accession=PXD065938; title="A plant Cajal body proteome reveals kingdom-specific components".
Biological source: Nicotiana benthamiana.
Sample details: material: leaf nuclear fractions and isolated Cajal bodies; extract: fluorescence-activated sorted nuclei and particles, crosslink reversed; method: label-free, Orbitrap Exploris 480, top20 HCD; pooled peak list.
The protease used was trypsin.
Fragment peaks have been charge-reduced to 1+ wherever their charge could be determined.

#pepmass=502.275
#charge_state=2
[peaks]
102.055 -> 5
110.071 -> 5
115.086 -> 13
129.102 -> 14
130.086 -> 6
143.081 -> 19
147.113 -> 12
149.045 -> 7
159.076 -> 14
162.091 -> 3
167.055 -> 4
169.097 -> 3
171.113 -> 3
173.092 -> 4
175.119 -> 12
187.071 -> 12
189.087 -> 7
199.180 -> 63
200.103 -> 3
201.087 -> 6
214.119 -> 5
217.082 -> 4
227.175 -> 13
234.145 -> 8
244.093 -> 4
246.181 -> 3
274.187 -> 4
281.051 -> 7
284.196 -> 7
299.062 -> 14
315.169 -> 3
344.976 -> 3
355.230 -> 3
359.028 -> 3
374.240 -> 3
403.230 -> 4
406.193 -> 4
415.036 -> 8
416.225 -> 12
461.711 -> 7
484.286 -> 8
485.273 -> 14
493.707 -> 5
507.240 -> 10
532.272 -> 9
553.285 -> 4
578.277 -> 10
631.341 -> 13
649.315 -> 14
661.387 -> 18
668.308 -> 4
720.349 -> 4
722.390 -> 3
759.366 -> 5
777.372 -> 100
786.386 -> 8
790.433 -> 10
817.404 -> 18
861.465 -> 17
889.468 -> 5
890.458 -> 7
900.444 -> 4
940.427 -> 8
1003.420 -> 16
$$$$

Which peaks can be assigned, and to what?
mz,ion
147.113,y1 +K
234.145,y2 +S
406.193,y4 +GD
507.240,y5 +T
578.277,y6 +A
649.315,y7 +A
720.349,y8 +A
777.372,y9 +G
890.458,y10 +I
227.175,b2 +LI
284.196,b3 +G
355.230,b4 +A
129.102,y1-H2O
130.086,y1-NH3
759.366,y9-H2O
199.180,a2
115.086,internal AA-CO
143.081,internal AA
159.076,internal TG
171.113,internal IG
173.092,internal AT
200.103,internal GAA
214.119,internal AAA

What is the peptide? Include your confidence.
LIGAAATGDSK 99%